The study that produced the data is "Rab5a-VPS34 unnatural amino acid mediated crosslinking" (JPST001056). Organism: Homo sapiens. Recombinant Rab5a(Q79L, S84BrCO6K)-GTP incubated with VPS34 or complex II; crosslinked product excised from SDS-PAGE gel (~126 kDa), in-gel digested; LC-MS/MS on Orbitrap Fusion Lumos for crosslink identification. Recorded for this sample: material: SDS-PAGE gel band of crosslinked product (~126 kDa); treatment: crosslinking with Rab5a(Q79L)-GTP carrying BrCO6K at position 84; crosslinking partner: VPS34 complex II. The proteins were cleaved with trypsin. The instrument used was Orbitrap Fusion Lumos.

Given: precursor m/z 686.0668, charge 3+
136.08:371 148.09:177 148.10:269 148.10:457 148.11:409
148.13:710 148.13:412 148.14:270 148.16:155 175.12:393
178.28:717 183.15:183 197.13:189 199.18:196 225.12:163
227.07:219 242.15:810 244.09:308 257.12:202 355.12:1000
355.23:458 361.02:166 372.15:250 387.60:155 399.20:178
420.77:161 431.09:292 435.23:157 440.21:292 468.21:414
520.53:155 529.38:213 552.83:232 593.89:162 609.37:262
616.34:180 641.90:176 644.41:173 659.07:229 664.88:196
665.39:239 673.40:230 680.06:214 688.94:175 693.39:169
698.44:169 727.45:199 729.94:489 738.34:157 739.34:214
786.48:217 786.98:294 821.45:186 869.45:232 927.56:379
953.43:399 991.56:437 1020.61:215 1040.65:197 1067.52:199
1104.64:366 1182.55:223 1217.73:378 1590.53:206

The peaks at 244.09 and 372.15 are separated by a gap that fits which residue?
Subtraction gives 128.06, which matches the residue mass of glutamine (Q) (128.06).

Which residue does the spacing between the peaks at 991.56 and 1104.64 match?
The step is 113.08; leucine or isoleucine (L/I) has residue mass 113.08 and matches it.

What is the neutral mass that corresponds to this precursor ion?
2055.179 Da, where the mass equals 3 times (m/z − 1.00728).

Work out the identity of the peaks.
175.12: y1 +R, 529.38: y4 +KLL, 644.41: y5 +D, 991.56: y8 +SLM[Oxidation], 1104.64: y9 +I, 552.83: y9^2+, 1217.73: y10 +I, 609.37: y10^2+, 673.40: y11^2+ +Q, 729.94: y12^2+ +L, 786.48: y13^2+ +I, 244.09: b2 +QD, 372.15: b3 +Q, 727.45: y6-CH4SO, 927.56: y8-CH4SO, 1040.65: y9-CH4SO, 664.88: y11-NH3^2+, 227.07: b2-NH3, 355.12: b3-NH3, 468.21: b4-NH3, 693.39: b6-H2O, 821.45: b7-H2O, 680.06: precursor-H2O^3+, 355.23: int. QLI, 665.39: y11-NH3^2+ M+1, 786.98: y13^2+ M+1

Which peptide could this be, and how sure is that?
QDQLILQIISLM[Oxidation]DKLLR (secure, 99%)

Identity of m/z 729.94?
m/z 729.94: y12^2+, the last 12 residues (LQIISLMDKLLR), charge 2+.

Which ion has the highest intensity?
m/z 355.12 is b3-NH3: the first 3 residues (QDQ), charge 1+ after loss of ammonia.

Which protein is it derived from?
Phosphatidylinositol 3-kinase catalytic subunit type 3 (PIK3C3, Q8NEB9), residues 643 to 659.

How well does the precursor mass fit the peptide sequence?
Error +1.2 ppm vs. calculated m/z 686.0660.